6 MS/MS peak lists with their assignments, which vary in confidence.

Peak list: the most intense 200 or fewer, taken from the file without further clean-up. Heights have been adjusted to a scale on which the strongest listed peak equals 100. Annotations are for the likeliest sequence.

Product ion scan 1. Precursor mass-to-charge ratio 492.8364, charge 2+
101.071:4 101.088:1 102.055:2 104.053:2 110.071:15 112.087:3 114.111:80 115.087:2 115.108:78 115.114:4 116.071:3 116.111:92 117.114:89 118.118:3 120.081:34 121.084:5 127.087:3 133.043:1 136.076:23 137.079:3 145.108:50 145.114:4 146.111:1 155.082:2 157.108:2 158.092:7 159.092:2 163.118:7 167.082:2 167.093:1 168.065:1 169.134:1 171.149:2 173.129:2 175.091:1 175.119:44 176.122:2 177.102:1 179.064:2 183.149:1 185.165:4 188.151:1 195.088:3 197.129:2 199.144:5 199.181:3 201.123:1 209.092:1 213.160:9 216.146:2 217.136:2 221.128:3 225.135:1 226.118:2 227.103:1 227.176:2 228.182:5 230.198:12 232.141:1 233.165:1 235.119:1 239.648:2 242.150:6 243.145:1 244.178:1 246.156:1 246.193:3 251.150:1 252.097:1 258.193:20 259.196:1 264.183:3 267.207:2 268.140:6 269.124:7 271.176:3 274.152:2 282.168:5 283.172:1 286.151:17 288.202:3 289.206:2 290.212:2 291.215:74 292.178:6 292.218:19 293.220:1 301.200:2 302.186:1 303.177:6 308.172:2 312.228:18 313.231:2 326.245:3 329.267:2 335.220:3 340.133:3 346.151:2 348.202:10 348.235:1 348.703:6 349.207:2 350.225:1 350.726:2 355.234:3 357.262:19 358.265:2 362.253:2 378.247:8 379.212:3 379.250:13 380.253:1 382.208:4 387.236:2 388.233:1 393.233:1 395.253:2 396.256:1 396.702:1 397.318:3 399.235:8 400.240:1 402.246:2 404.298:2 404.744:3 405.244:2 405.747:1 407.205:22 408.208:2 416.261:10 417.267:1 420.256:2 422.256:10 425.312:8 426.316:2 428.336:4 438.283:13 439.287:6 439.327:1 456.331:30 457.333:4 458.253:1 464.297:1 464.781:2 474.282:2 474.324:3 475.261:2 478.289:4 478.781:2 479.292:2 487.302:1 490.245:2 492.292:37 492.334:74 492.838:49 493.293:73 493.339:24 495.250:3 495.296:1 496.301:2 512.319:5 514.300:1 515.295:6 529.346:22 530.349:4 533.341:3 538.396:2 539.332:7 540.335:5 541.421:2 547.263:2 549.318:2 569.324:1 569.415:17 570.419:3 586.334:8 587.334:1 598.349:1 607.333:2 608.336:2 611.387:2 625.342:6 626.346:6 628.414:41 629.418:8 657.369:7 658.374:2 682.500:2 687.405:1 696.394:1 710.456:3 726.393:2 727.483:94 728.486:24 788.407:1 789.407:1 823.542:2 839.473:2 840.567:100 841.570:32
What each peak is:
ion	m/z
y6	727.48
tag reporter	116.11
tag reporter	117.11
tag reporter	114.11
tag reporter	115.11
whole tag	145.11
prec 2+	492.84
y1	175.12
y5	628.41
b3	456.33
y6 isotope	728.49
prec 2+ isotope	493.34
y4	529.35
b1	258.19
b2	357.26
int(VVL)	312.23
b4	569.42
y2-NH3	286.15
a1	230.20
y3	416.26
y3-NH3	399.24
int(VVLL)	425.31
y5 isotope	629.42
y1-NH3	158.09
y2	303.18
y4-NH3	512.32
a3	428.34
y4 isotope	530.35
tag reporter	115.11
imm Q	101.07
b3 isotope	457.33
int(VLL)	326.25
b4 isotope	570.42
tag reporter isotope	118.12
imm R-NH3	112.09
int(LLQ)	355.23
y6-NH3	710.46
a2	329.27
b5	682.50
y5-NH3	611.39
y1-H2O	157.11
int(VVL) isotope	313.23
b2 isotope	358.27
y1 isotope	176.12
int(VVLL) isotope	426.32
a4	541.42
whole tag isotope	146.11
y3 isotope	417.27
y3-NH3 isotope	400.24
b1 isotope	259.20
Shortlist:
- (itraq4)-IVVLLQR [good, 90%]

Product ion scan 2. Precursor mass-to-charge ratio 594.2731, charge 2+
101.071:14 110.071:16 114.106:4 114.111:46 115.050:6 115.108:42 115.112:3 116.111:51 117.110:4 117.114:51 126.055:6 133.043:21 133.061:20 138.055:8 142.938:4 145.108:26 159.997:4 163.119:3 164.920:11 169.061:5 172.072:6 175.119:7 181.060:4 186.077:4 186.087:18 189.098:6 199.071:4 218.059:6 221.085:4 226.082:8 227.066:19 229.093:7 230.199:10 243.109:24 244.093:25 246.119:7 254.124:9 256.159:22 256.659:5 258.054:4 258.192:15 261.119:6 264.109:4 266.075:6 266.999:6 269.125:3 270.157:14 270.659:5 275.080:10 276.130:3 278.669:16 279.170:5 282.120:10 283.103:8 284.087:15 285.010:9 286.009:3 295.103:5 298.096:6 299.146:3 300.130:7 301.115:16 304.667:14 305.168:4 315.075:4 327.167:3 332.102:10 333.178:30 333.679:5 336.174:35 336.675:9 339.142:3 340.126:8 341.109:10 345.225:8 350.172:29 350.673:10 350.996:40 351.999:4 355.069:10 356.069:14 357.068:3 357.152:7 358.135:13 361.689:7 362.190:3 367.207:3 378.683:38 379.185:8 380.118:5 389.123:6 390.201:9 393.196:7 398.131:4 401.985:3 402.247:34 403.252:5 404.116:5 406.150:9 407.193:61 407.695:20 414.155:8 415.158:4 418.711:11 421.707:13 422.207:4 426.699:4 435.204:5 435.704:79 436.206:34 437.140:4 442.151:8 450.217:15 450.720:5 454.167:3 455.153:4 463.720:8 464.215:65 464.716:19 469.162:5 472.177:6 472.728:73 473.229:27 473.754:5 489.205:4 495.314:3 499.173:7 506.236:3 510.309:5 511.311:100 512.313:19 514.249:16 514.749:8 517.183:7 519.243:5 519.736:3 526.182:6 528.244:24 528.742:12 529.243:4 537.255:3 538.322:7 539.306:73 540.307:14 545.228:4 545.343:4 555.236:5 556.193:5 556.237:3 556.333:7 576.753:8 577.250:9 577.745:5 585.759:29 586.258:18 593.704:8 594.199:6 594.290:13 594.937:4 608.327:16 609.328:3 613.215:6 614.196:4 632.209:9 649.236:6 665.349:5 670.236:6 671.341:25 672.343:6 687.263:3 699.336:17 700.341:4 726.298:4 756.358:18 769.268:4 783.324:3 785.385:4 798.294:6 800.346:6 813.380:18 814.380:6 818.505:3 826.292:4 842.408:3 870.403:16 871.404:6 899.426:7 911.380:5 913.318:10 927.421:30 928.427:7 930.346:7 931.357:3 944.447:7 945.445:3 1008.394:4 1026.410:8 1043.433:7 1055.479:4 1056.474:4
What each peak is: nothing assigned
Shortlist: no peptide assigned

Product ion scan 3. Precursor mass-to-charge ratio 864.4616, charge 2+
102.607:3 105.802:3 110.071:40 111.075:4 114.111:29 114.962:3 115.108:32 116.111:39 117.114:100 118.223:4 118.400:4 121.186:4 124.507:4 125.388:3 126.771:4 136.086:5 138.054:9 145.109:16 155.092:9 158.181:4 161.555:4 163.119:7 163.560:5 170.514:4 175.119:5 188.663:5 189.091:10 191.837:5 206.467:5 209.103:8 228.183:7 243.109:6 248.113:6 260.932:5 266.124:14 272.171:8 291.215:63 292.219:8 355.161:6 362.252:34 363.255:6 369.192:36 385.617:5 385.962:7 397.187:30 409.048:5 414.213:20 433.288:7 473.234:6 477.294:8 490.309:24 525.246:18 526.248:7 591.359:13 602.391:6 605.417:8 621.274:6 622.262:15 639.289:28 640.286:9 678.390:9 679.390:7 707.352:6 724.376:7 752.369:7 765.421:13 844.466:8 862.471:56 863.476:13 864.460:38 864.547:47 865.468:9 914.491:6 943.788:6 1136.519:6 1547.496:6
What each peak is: nothing assigned
Shortlist: unknown

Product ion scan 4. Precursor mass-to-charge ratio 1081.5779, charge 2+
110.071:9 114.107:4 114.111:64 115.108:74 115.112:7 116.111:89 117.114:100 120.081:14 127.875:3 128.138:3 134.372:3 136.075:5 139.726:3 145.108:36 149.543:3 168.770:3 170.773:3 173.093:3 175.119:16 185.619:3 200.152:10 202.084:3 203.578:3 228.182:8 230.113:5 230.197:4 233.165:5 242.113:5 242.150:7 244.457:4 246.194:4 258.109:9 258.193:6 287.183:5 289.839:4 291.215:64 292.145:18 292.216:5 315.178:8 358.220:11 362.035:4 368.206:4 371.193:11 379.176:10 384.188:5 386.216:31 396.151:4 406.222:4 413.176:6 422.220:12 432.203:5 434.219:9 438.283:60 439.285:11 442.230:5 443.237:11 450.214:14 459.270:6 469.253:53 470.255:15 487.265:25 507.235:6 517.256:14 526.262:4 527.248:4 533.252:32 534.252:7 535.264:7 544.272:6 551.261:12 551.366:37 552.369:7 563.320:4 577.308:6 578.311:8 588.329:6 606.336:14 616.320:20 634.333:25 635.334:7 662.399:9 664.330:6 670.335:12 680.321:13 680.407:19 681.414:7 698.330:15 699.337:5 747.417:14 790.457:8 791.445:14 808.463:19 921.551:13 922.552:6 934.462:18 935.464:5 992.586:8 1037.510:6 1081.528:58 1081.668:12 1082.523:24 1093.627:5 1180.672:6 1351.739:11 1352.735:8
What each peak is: nothing assigned
Shortlist: no confident match

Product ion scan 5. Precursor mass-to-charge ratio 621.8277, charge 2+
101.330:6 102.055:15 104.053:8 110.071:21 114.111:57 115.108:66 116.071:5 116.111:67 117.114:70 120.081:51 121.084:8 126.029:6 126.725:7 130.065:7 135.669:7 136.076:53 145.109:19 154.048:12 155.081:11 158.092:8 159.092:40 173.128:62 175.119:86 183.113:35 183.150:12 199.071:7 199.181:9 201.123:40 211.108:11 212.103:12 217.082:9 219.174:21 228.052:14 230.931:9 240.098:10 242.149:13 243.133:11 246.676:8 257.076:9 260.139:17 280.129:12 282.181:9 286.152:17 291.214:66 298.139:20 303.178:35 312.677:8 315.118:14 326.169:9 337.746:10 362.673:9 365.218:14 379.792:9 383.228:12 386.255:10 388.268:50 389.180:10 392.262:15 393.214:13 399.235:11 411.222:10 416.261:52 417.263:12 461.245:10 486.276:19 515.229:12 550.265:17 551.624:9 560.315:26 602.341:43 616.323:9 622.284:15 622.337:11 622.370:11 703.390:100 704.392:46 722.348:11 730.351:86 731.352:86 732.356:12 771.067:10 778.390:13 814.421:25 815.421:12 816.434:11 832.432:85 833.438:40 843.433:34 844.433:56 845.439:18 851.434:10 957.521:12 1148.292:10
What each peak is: nothing assigned
Shortlist: no peptide assigned

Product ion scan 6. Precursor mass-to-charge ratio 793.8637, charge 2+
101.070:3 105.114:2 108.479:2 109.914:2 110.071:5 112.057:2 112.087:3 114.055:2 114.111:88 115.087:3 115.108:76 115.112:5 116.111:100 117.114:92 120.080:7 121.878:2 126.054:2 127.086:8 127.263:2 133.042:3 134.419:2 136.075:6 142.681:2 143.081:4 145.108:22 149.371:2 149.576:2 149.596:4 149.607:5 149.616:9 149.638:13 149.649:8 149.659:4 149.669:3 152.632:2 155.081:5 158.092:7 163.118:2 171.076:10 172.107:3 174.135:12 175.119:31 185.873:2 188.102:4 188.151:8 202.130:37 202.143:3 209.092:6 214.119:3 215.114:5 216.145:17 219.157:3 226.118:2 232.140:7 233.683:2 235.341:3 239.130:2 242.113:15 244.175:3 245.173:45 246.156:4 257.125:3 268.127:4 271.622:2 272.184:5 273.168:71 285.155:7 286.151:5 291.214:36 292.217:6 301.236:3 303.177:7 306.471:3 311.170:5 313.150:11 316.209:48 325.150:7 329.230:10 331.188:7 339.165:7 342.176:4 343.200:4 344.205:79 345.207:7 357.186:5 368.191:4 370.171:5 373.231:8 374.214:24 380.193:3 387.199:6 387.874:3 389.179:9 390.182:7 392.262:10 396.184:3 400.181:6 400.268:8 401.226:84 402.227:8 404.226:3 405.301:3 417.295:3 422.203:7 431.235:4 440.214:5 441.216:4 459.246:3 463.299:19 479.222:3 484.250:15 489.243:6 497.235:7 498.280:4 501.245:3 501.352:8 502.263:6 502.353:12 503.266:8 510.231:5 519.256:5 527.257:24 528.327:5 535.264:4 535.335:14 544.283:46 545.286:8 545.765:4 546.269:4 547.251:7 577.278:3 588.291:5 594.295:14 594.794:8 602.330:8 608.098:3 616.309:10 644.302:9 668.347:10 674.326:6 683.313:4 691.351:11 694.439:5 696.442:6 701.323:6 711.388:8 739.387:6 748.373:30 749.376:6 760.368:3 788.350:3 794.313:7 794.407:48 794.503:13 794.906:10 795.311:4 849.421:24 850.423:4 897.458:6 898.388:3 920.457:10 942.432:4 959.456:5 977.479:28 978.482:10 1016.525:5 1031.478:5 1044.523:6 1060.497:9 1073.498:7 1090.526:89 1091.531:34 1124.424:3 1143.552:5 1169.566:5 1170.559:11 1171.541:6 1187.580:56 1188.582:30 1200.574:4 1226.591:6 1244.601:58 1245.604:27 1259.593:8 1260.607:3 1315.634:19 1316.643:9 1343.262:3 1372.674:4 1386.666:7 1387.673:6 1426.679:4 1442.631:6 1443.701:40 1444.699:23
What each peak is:
ion	m/z
tag reporter	116.11
tag reporter	117.11
tag reporter	114.11
tag reporter	115.11
y1	291.21
whole tag	145.11
y3	463.30
y2	392.26
b1	331.19
y1 isotope	292.22
b3	588.29
tag reporter	115.11
b2	459.25
imm C(cam)	133.04
b7	1124.42
y6	898.39
imm Q	101.07
Shortlist:
- (itraq4)-WQETC(cam)C(cam)DATK(itraq4) [tentative, 40%]

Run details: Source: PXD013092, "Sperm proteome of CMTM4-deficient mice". Species: Mus musculus. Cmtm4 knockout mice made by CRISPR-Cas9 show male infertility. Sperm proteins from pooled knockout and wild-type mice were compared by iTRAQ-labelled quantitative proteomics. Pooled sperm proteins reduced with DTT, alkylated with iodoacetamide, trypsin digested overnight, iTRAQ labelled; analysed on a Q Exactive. Peptides were produced with trypsin as the protease. Measured on Q Exactive.